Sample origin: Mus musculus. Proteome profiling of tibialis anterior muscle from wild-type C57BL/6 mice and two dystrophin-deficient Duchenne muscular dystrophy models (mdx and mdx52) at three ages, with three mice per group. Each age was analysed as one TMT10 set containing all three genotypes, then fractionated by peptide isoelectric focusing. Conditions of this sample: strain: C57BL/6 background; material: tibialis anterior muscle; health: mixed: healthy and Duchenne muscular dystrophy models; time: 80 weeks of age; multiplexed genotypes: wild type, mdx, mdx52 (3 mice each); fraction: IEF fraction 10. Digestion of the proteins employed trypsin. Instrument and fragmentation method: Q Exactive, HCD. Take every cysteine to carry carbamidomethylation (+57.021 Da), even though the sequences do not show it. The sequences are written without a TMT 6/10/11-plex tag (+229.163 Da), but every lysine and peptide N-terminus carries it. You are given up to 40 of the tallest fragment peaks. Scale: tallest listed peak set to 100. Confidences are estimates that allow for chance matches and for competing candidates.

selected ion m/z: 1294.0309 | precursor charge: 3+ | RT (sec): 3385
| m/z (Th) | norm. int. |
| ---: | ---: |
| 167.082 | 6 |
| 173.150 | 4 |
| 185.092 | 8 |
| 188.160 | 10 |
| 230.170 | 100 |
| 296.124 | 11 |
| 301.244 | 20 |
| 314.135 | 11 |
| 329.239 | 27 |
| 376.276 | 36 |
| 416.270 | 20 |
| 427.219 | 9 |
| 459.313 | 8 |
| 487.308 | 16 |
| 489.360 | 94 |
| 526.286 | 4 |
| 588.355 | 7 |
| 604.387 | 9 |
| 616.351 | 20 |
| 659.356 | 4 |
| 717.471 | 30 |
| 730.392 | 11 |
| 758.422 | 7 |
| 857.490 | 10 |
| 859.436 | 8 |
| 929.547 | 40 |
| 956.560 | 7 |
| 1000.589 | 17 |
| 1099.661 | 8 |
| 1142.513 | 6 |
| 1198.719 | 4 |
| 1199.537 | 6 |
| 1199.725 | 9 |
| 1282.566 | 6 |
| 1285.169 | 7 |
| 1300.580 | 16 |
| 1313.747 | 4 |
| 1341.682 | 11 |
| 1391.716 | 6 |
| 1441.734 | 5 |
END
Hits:
- VSAENEN(-17.03)GEGTPSEIVVVAKDDVVAPDLDLK: fair, 70%
Precursor neutral mass: 3879.071 Da
Peak annotations:
- y1, 376.276
- y2, 489.360
- y3, 604.387
- y4, 717.471
- y6, 929.547
- y7, 1000.589
- y8, 1099.661
- y9, 1198.719
- y10, 1313.747
- b1, 329.239
- b2, 416.270
- b3, 487.308
- b4, 616.351
- b5, 730.392
- b6, 859.436
- b9, 1142.513
- b10, 1199.537
- b11, 1300.580
- b22(2+), 1341.682
- b11-18, 1282.566
- a1, 301.244
- a3, 459.313
- a4, 588.355
- int PS-18, 167.082
- int PS, 185.092
- int PSE-18, 296.124
- int PSE, 314.135
- int PSEI, 427.219
- int PSEIV, 526.286
- int AKDD, 659.356
- tag ion, 230.170